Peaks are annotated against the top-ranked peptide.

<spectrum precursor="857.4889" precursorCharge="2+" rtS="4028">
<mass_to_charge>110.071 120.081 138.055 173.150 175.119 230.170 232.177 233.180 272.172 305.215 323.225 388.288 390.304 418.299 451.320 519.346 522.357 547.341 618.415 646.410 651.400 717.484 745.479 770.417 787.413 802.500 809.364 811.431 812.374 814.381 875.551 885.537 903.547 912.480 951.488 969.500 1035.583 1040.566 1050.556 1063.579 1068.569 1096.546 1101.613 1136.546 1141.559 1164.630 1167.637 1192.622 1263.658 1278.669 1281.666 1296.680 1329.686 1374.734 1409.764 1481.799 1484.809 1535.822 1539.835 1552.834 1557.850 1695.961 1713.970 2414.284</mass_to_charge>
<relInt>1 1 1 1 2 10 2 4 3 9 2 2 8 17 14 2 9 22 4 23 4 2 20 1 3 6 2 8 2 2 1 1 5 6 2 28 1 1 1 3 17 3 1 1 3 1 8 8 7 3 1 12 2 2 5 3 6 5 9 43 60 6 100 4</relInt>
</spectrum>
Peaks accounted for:
- y1 +K(+304.21), 451.320
- y2 +A, 522.357
- y3 +E, 651.400
- y4 +C(+57.02), 811.431
- y5 +T, 912.480
- y6 +G, 969.500
- y7 +V, 1068.569
- y8 +V, 1167.637
- y9 +E, 1296.680
- b1 +(+304.21)-I, 418.299
- b2 +E, 547.341
- b3 +V, 646.410
- b4 +V, 745.479
- b5 +G, 802.500
- b6 +T, 903.547
- b7 +C(+57.02), 1063.579
- b8 +E, 1192.622
- b9 +A, 1263.658
- y6-18, 951.488
- y7-18, 1050.556
- y9-18, 1278.669
- b6-18, 885.537
- a1, 390.304
- a2, 519.346
- a3, 618.415
- a4, 717.484
- a6, 875.551
- a7, 1035.583
- a8, 1164.630
- p, 1713.970
- whole tag, 305.215
Matches:
1. (+304.21)-IEVVGTC(+57.02)EAK(+304.21)	confident, 99%
Modified residues: a TMTpro tag on the N-terminus, carbamidomethylation on C7 and a TMTpro tag on K10
Molecular formula: C62[13C]14H130N14[15N]4O23S
Monoisotopic mass: 1712.9628 Da
Precursor mass error: +0.3 ppm
Cleavages seen: 9 of 9
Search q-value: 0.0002
Stretches of unproven order: none

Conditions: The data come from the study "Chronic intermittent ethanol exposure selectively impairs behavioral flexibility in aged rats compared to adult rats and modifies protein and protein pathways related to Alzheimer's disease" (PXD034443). The sample derives from Rattus norvegicus. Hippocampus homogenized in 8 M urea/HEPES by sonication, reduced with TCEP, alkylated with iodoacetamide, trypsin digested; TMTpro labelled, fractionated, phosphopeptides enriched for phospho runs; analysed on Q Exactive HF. Enzymatic digestion was performed using trypsin. What were the spectra measured on? Q Exactive HF.